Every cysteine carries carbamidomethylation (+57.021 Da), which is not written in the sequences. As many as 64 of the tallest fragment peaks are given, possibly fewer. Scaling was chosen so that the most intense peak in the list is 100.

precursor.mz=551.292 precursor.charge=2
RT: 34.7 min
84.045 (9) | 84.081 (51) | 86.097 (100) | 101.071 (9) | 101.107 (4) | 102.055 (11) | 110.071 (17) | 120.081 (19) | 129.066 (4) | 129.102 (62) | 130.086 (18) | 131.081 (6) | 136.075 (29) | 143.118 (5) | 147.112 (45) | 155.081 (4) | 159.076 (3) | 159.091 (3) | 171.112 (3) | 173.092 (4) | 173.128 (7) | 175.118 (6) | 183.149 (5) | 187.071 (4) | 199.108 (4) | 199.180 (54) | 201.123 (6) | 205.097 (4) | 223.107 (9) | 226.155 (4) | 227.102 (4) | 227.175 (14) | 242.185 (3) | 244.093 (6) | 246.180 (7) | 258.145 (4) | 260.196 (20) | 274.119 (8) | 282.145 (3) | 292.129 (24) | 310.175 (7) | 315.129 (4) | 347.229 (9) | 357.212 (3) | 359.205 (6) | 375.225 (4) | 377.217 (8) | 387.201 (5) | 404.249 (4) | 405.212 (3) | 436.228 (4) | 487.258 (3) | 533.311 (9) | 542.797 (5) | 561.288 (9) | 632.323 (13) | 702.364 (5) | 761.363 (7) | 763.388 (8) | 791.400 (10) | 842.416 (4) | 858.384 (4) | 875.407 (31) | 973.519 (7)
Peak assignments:
y1 +K 147.112
y2 +V 246.180
y3 +E 375.225
y5 +GE 561.288
y6 +A 632.323
y7 +E 761.363
y8 +N 875.407
b2 +LI 227.175
y1-H2O 129.102
y1-NH3 130.086
y3-H2O 357.212
y8-NH3 858.384
a2 199.180
internal NEA 315.129
imm(E-H2O) 84.045
imm(K-NH3) 84.081
imm(L/I) 86.097
imm(K) 101.107
imm(E) 102.055
Candidates:
* LINEAGEEVK, probability 99%
Modified residues: none; Formula: C47H80N12O18; Share of listed intensity explained: 58%; Bond coverage: 7 of 9; Neutral mass: 1100.569 Da; Order taken from the database: G6-E7

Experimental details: Enzymatic digestion was performed using trypsin. Setup: Q Exactive Plus, HCD.